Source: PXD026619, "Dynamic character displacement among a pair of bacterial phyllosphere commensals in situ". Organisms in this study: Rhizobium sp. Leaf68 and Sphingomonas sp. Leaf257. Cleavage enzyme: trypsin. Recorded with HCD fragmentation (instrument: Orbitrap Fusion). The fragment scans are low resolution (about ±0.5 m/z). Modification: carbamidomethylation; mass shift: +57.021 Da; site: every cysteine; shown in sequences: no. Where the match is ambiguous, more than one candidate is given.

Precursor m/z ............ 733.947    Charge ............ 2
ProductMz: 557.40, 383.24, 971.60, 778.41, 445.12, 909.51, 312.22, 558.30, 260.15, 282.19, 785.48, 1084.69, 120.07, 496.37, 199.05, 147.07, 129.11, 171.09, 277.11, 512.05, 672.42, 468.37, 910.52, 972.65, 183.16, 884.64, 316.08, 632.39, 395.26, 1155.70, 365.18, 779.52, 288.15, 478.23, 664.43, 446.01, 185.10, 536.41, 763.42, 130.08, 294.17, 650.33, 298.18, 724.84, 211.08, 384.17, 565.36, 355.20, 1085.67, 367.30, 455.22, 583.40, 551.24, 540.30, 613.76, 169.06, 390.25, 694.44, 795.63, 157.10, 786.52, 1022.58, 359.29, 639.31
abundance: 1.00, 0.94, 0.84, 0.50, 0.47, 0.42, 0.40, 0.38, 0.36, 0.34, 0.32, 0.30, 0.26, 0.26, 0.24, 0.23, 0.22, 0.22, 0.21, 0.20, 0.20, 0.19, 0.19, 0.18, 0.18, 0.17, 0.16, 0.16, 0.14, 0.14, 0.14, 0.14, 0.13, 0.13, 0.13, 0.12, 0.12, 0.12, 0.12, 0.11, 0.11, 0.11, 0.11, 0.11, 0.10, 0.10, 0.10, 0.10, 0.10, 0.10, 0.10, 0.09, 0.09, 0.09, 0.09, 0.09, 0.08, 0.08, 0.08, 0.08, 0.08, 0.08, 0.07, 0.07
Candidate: TPIAISVLDPTVLK (confidence 0.50); or TPIAISVIDPTVLK (confidence 0.50)
The I/L forms fit the peaks equally well.
Measured neutral mass: 1465.879 Da
What each peak is, assuming the first:
y1-H2O	129.11
y1	147.07
a2	171.09
b2	199.05
y2	260.15
b3-H2O	294.17
b3	312.22
a4	355.20
y3	359.29
b4-H2O	365.18
b4	383.24
b4 isotope	384.17
a5	468.37
b5-H2O	478.23
b5	496.37
y5	557.40
y5 isotope	558.30
b6-H2O	565.36
b6	583.40
b7-H2O	664.43
y6	672.42
p-H2O(2+)	724.84
y7	785.48
y7 isotope	786.52
b8	795.63
y8	884.64
y9	971.60
y9 isotope	972.65
y10	1084.69
y10 isotope	1085.67
y11	1155.70